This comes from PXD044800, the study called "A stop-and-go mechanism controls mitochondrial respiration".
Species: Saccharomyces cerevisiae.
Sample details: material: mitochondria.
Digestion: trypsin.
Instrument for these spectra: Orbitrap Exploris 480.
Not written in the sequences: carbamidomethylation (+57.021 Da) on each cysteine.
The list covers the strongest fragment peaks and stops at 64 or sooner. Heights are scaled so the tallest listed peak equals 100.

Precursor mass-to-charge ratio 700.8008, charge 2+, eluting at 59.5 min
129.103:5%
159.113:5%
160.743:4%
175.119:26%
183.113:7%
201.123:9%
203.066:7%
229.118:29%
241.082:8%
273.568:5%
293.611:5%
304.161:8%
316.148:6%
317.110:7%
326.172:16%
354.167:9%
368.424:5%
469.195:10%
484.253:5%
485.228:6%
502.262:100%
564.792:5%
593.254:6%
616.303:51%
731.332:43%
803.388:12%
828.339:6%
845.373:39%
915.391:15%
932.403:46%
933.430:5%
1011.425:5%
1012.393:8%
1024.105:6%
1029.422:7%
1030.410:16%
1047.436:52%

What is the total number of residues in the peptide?
Residue count: 12.

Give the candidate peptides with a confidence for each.
[Gln->pyro-Glu]-QEIDSNDNPTER
Match probability: 0.99

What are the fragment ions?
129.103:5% [?]
159.113:5% [?]
160.743:4% [?]
175.119:26% [y1]
183.113:7% [?]
201.123:9% [ID-CO internal]
203.066:7% [DS internal]
229.118:29% [ID internal]
241.082:8% [b2]
273.568:5% [?]
293.611:5% [?]
304.161:8% [y2]
316.148:6% [IDS internal]
317.110:7% [DSN internal]
326.172:16% [a3]
354.167:9% [b3]
368.424:5% [?]
469.195:10% [b4]
484.253:5% [y4-H2O]
485.228:6% [?]
502.262:100% [y4]
564.792:5% [?]
593.254:6% [?]
616.303:51% [y5]
731.332:43% [y6]
803.388:12% [?]
828.339:6% [y7-NH3]
845.373:39% [y7]
915.391:15% [y8-NH3]
932.403:46% [y8]
933.430:5% [?]
1011.425:5% [?]
1012.393:8% [?]
1024.105:6% [?]
1029.422:7% [y9-H2O]
1030.410:16% [y9-NH3]
1047.436:52% [y9]

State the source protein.
Small ribosomal subunit protein uS2m (MRP4, P32902), residues 293 to 304.

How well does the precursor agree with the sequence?
We calculate m/z 700.7999, so the error is +1.3 ppm.